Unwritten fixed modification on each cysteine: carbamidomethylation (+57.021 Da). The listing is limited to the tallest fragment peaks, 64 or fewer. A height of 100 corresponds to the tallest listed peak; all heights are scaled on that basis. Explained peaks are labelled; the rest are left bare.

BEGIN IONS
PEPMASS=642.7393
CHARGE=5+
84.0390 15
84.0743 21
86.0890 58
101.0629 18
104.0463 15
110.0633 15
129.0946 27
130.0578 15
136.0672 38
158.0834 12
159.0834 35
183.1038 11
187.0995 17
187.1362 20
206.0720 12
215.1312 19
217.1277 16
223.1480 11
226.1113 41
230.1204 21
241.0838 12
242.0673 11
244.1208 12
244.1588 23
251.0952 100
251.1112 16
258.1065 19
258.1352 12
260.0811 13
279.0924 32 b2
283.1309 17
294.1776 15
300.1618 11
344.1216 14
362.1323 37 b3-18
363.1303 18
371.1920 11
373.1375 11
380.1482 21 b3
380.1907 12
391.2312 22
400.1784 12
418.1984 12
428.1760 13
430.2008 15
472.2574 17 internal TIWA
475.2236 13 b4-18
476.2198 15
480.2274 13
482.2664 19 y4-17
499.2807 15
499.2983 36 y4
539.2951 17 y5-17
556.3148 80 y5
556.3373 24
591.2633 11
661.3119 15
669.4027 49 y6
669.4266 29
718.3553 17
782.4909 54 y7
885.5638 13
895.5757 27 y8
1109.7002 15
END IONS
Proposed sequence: DYTIWAVSGDSVQNHIDKADVLLLGPQVR [fairly confident]
Modifications: none; Elemental formula: C143H225N39O45; Monoisotopic mass: 3208.6517 Da; Share of listed intensity explained: 29%; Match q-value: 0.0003; Source protein: Lichenan-specific phosphotransferase enzyme IIB component (licB, P46318); Protein's organism: Bacillus subtilis; Observed mass: 3208.660 Da; Residues whose order the peaks leave open: D1-Y2, I4-V21, P26-R29

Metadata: The sample material stems from Bacillus subtilis. Sample conditions: extract: phosphopeptide enrichment. For digestion, trypsin was used. MS used: TripleTOF 5600.